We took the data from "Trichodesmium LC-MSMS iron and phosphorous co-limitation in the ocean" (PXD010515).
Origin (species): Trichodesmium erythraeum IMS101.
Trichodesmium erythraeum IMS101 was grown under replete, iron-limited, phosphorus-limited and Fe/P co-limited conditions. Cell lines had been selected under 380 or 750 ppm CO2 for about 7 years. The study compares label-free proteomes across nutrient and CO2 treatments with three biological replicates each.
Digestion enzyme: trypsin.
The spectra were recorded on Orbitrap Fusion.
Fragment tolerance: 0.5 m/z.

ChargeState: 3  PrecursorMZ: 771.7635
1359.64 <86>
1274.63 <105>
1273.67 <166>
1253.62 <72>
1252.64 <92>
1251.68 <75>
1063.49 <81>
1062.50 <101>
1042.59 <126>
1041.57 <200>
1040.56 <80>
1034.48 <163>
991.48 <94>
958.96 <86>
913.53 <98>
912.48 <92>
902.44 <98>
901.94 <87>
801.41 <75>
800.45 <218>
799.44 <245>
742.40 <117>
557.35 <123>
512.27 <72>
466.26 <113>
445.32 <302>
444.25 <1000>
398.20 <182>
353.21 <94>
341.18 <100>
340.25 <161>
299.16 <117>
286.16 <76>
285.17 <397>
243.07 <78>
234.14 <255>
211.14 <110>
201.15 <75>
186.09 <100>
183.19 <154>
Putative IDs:
- VGQLITSGVNAPLEIGNALPLSK plus a sodium ion in place of a proton (+21.982 Da), site not determined [fairly high, 90%]
From protein: Large ribosomal subunit protein uL2 (rplB, Q110B0) | Residues: 112-134 | Organism: Trichodesmium erythraeum
Labelled peaks: 444.25 -> y4; 285.17 -> b3; 445.32 -> y4 isotope; 234.14 -> y2; 799.44 -> y8; 398.20 -> b4; 1273.67 -> y12; 557.35 -> y5; 742.40 -> y7; 1274.63 -> y12 isotope; 902.44 -> y18 2+; 912.48 -> y9; 958.96 -> y19 2+; 1040.56 -> b11